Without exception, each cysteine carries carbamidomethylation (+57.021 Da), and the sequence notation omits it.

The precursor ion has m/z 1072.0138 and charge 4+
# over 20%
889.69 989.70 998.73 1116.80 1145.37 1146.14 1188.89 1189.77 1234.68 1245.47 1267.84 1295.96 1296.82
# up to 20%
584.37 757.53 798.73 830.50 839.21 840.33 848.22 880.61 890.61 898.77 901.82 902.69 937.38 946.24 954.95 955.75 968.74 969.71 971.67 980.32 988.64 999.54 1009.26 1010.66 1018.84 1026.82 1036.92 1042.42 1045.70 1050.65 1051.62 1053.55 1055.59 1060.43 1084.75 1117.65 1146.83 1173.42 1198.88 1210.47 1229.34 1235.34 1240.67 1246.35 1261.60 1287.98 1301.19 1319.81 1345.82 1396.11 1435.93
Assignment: CPAGVVPACHNSEDTVTISGPQAAVN(deam)EFVEQLKQEGVFAK [very low]; or CPAGVVPACHNSEDTVTISGPQAAVNEFVEQLKQ(deam)EGVFAK [very low]; or CPAGVVPACHNSEDTVTISGPQAAVNEFVEQ(deam)LKQEGVFAK [very low]; or CPAGVVPACHN(deam)SEDTVTISGPQAAVNEFVEQLKQEGVFAK [very low]
Fragment matches (top candidate):
mz,ion
584.37,b6
798.73,b15²⁺
848.22,b16²⁺
898.77,b17²⁺
954.95,b18²⁺
998.73,b19²⁺
1116.80,y20²⁺
1145.37,y21²⁺ or b11-H2O
1188.89,y22²⁺
1210.47,b24²⁺
1234.68,y34³⁺
1245.47,y23²⁺
1267.84,y35³⁺
1295.96,y24²⁺
1319.81,y37³⁺
1345.82,y25²⁺
1396.11,y26²⁺

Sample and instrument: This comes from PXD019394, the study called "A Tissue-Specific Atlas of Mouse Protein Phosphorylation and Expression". Origin (species): Mus musculus. Sample conditions: run type: fraction series; material: brain; extract: whole proteome, in-gel tryptic digest; fraction: 2. Cleaved with trypsin. Instrument: LTQ Orbitrap, CID. Fragment masses are of low resolution, good to about 0.5 m/z.